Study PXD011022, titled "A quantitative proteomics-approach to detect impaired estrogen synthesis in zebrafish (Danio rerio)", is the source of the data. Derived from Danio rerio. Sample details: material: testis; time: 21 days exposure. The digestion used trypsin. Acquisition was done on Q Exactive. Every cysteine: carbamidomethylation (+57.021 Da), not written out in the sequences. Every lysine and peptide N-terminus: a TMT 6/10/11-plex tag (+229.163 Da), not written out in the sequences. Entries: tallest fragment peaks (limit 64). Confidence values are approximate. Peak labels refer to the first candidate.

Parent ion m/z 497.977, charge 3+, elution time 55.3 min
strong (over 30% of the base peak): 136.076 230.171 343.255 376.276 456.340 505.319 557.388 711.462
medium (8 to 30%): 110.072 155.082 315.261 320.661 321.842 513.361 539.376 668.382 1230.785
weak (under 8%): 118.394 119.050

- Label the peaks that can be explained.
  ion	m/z
y1 +K	376.276
y2 +E	505.319
y3 +Y	668.382
b1 +I	343.255
b2 +L	456.340
b3 +T	557.388
b5 +PG	711.462
b3-H2O	539.376
a1	315.261
int PG	155.082
Y immonium	136.076
whole tag	230.171

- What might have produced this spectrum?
  ILTPGLYEK (almost certain, 99%)

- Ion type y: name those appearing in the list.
  y1, y2 and y3.